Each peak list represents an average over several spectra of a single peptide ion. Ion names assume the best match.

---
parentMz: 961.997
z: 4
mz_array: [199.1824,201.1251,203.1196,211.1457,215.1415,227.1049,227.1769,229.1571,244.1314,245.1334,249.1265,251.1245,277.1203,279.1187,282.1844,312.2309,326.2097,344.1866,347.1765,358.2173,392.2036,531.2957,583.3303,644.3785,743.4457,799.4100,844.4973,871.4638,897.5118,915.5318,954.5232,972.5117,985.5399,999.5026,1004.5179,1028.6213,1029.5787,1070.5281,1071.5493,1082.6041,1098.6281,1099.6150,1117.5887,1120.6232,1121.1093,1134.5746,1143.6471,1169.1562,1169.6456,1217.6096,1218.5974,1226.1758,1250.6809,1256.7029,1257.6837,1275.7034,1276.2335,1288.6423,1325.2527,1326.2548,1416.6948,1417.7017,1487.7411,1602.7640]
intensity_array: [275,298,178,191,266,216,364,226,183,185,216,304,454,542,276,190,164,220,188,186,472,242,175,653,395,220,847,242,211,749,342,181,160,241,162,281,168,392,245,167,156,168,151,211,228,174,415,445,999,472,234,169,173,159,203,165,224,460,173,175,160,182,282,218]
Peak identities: 531.2957: y4, 644.3785: y5, 743.4457: y6, 844.4973: y7, 915.5318: y8, 1028.6213: y9, 1143.6471: y10, 277.1203: b2, 897.5118: y8-H2O, 799.4100: y14-NH3^2, 1082.6041: y19-NH3^2, 249.1265: a2, 344.1866: int(ELT)
Ranked matches:
1) FELTNEASDLMYHLLVLLQDQDLDLATVIENLR (90%)
Calculated mass: 3843.9605 Da
Explained intensity: 28%

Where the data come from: The sample was taken from Escherichia coli. Which fragmentation method? HCD.